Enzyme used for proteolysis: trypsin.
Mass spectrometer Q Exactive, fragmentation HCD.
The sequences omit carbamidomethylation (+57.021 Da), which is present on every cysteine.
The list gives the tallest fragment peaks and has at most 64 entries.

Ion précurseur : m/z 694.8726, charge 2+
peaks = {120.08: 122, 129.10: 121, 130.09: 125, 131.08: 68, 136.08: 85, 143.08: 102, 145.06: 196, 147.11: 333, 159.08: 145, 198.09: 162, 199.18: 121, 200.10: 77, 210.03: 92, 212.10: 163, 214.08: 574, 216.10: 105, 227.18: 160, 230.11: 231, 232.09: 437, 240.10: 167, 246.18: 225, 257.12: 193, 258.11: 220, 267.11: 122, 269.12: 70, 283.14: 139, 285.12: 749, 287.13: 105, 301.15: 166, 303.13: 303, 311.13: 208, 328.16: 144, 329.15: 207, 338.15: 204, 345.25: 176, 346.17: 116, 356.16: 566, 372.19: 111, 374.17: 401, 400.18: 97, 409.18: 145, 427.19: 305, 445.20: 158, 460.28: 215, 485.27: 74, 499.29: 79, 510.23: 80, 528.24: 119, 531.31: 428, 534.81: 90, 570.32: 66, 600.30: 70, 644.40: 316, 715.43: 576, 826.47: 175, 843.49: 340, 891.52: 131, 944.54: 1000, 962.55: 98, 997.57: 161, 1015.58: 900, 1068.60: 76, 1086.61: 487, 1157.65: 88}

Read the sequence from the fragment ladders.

In neutral form, the 2+ precursor at m/z 694.8726 has a mass of 1387.731 Da.

y ladder (C-terminus first), start = water + proton (19.018):
y1 147.11: +128.09 = K
y2 246.18: +99.07 = V
y3 345.25: +99.07 = V
y4 460.28: +115.03 = D
y5 531.31: +71.03 = A
y6 644.40: +113.09 = L/I
y7 715.43: +71.03 = A
y8 843.49: +128.06 = Q
y9 944.54: +101.05 = T
y10 1015.58: +71.04 = A
y11 1086.61: +71.03 = A
y12 1157.65: +71.04 = A
Gap between the last y ion and the whole peptide (MH+): 231.09 = unidentified residues

In the b series, reading runs from the N-terminus and begins at a proton (1.007):
b2 145.06: +144.05 = a gap consistent with G + S
b3 232.09: +87.03 = S
b4 303.13: +71.04 = A
b5 374.17: +71.04 = A
b6 445.20: +71.03 = A

Putting the steps together: <144.05>SAAATQALADVVK. This is not a full sequence. L is written for L/I.

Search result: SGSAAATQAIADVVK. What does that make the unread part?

SG weighs 144.053, for the gap of 144.05.
Calculated mass 1387.731 Da; observed 1387.731 Da.

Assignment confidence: 99%
Explained peaks: y1-H2O 129.10; y1-NH3 130.09; internal SA-CO 131.08; internal AA 143.08; b2 145.06; y1 147.11; internal SA 159.08; internal GSA-H2O 198.09; internal QA 200.10; internal TQ-H2O 212.10; b3-H2O 214.08; internal GSA 216.10; internal TQ 230.11; b3 232.09; y2 246.18; internal ATQ-H2O 283.14; b4-H2O 285.12; internal GSAA 287.13; internal ATQ 301.15; b4 303.13; y3 345.25; a5 346.17; b5-H2O 356.16; internal AATQ 372.19; b5 374.17; b6-H2O 427.19; b6 445.20; y4 460.28; y10-H2O²⁺ 499.29; b7-H2O 528.24; y5 531.31; y11-H2O²⁺ 534.81; y12-H2O²⁺ 570.32; y6 644.40; y7 715.43; y8-NH3 826.47; y8 843.49; y9 944.54; y10-H2O 997.57; y10 1015.58; y11-H2O 1068.60; y11 1086.61; y12 1157.65